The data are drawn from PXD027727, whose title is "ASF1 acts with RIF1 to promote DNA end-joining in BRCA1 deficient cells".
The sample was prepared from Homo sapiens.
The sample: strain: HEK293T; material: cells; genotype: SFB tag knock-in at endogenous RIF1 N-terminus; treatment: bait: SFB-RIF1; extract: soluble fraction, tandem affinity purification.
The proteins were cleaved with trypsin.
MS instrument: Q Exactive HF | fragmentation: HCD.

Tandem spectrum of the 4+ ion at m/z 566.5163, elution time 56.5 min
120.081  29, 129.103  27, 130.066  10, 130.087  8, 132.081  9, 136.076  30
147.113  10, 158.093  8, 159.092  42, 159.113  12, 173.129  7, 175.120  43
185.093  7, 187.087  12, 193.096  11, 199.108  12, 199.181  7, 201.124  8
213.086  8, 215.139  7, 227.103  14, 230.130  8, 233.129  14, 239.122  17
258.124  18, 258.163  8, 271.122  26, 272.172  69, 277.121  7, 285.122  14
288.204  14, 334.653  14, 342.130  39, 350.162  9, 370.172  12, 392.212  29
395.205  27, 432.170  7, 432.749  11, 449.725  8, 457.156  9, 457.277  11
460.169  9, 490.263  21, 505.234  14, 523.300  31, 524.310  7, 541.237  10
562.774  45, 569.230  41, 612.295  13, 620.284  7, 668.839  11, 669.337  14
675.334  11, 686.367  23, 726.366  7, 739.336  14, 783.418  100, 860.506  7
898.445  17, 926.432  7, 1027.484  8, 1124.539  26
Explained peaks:
175.120 → y(1) +R
395.205 → y(3) +GY
523.300 → y(4) +K
686.367 → y(5) +Y
783.418 → y(6) +P
392.212 → y(6)^2
898.445 → y(7) +D
449.725 → y(7)^2
1027.484 → y(8) +E
1124.539 → y(9) +P
562.774 → y(9)^2
620.284 → y(10)^2 +D
432.170 → b(3) +HM[+15.9949]F
569.230 → b(4) +H
285.122 → b(4)^2
334.653 → b(5)^2 +V
739.336 → b(6) +A
370.172 → b(6)^2
158.093 → y(1)-NH3
669.337 → y(5)-NH3
505.234 → b(4)-CH4SO
675.334 → b(6)-CH4SO
541.237 → a(4)
185.093 → internal DP-CO
199.108 → internal PE-CO
213.086 → internal DP
227.103 → internal PE
230.130 → internal AW-CO
258.124 → internal AW
342.130 → internal DPE
457.156 → internal DPED
120.081 → F immonium
136.076 → Y immonium
159.092 → W immonium
Peptide candidates: {"HM[+15.9949]FHVAWVDPEDPYKGYR": "99%"}
Theoretical neutral mass: 2262.0317 Da
Precursor error: +2.0 ppm
Matched intensity: 65%
Bonds covered: 13 of 17
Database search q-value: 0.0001
Source protein: Acetyl-CoA carboxylase 1 (ACACA, Q13085)
Location: 1732-1749
Neutral mass: 2262.036 Da
Order not shown by the fragments: H1-F3, W7-V8, G16-Y17